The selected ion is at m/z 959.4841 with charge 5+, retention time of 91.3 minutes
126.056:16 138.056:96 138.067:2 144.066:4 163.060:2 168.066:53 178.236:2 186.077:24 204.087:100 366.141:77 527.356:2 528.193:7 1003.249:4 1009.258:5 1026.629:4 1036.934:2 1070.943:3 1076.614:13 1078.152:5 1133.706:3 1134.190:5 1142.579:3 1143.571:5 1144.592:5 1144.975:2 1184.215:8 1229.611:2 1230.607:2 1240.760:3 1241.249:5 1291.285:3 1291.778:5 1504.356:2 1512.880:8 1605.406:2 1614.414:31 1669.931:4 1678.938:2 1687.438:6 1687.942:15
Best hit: unassigned

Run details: In terms of species, the sample is from Mus musculus. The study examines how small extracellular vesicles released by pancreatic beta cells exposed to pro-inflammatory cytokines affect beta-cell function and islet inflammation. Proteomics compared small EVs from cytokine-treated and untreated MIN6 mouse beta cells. Sample details: strain: MIN6; material: small extracellular vesicles from beta cells; treatment: pro-inflammatory cytokines. Proteolysis was carried out with trypsin. Precursors were fragmented using HCD; instrument: Orbitrap Fusion Lumos.